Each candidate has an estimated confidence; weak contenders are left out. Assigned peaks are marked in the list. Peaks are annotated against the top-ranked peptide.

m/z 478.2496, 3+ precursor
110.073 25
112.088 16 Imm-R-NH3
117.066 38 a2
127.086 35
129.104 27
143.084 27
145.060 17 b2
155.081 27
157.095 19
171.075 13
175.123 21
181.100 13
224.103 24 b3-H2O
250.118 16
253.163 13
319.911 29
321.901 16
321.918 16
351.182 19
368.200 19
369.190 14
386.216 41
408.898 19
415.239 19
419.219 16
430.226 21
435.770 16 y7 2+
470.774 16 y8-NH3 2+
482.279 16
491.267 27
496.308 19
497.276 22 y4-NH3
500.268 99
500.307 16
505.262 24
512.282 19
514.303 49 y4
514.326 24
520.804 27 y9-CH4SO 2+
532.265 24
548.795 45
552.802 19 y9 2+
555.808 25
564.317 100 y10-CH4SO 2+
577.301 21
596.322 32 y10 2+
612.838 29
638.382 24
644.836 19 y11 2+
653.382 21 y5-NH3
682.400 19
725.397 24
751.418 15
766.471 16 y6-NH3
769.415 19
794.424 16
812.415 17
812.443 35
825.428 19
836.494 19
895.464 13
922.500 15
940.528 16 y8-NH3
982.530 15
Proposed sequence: SGPSM(+15.99)SSLRPNRK
ID confidence: strong
Calculated monoisotopic mass: 1431.7252 Da
Explained intensity: 29%
Bonds covered: 5 of 12
Precursor neutral mass: 1431.727 Da
Residues the ladder does not order: S1-G2, M5-S6, S7-R9, P10-K13

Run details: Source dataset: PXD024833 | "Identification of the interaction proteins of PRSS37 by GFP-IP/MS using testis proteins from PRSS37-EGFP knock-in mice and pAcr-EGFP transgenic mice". The sample analysed here came from Mus musculus. Sample details: material: testis; genotype: PRSS37-EGFP knock-in heterozygous; extract: anti-GFP immunoprecipitation. The digestion used trypsin. Instrument for these spectra: TripleTOF 5600.